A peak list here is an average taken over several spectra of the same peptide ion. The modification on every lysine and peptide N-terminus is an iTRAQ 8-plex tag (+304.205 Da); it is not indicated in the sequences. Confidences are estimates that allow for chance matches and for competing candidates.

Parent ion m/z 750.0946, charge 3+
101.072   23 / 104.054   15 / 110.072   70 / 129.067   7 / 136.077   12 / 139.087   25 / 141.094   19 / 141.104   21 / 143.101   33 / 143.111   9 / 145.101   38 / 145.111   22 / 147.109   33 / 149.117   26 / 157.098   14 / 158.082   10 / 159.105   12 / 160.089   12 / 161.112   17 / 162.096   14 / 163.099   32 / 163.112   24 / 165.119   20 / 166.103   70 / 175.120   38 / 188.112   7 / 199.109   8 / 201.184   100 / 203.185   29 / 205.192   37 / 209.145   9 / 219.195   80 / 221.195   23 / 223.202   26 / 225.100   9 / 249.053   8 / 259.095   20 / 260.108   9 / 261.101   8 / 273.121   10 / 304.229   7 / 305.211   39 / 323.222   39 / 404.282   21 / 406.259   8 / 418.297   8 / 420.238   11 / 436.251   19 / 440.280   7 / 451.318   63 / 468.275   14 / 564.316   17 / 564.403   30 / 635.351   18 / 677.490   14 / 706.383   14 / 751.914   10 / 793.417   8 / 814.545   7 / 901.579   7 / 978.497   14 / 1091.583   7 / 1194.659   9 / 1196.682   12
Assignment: MQAASGQLQQSHLLK, 99%
Modifications: only the fixed ones
Elemental formula: C83[13C]14H166N28[15N]2O28S
Monoisotopic mass: 2247.2619 Da
Explained intensity: 27%
Organism: Escherichia coli
Peak labels:
imm. H	110.072
y1	451.318
intact tag	305.211
y2	564.403
imm. Q	101.072
b1	436.251
b3	635.351
b2	564.316
imm. M	104.054
y3	677.490
b7	978.497
b4	706.383
int(SGQ)	273.121
b5	793.417
b8	1091.583
y5	901.579
y4	814.545

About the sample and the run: The analysed material came from Escherichia coli. Fragmentation by HCD.